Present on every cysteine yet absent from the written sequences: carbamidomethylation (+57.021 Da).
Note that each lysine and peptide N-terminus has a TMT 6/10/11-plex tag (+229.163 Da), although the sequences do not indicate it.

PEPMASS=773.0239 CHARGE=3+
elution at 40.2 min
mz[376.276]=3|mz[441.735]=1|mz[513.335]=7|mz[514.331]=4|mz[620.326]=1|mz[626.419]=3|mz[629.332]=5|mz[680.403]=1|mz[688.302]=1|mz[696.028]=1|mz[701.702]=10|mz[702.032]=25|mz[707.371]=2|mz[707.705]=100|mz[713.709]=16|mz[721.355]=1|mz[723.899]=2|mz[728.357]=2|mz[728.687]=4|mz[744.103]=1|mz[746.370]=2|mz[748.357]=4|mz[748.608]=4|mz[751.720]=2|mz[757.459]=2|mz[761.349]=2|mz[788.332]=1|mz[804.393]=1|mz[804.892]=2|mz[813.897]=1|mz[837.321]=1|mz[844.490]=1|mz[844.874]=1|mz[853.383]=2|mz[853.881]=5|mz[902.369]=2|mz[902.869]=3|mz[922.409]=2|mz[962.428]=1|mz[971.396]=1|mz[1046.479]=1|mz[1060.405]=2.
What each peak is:
y1 376.276
y2 513.335
y3 626.419
y4 757.459
y5 844.490
y9^2 629.332
y13^2 902.369
b2 514.331
b6 1060.405
b13^2 902.869
b14^2 971.396
y9-H2O^2 620.326
y11-H3PO4^2 721.355
y13-H3PO4^2 853.383
b4-H3PO4 680.403
b4-NH3 761.349
b6-H3PO4 962.428
b10-H3PO4^2 688.302
b12-H2O^2 837.321
b13-H3PO4^2 853.881
b14-H3PO4^2 922.409
Possible sequences:
  RQPS[+79.9663]S[+79.9663]DNANNSMIHK, probability 0.98
Mods: phosphorylation on S4 and phosphorylation on S5 | Calculated monoisotopic mass: 2316.0489 Da | Intensity explained: 22% | Backbone bonds with an ion: 7 of 14 | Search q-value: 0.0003 | Protein: Uncharacterized protein (PF3D7_1312800, Q8IEJ4) | Residues: 1478-1492 | Taxon: Plasmodium falciparum | Neutral mass: 2316.050 Da | Order not shown by the fragments: R1-Q2, P3-D6, N7-N10

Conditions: The sample is from Plasmodium falciparum 3D7. Sample conditions: strain: 3D7 DiCre PP7-HA:loxP; material: schizonts (saponin-lysed parasite pellet); medium: RPMI 1640 with Albumax II in human erythrocytes; extract: SMOAC phosphopeptide enrichment, basic reversed-phase fractionation; tmt channels: vehicle (DMSO) vs rapamycin-induced PP7 disruption, 5 each; fraction: fraction 4. Enzyme used for proteolysis: trypsin. Fragmentation: CID; instrument: Orbitrap Eclipse.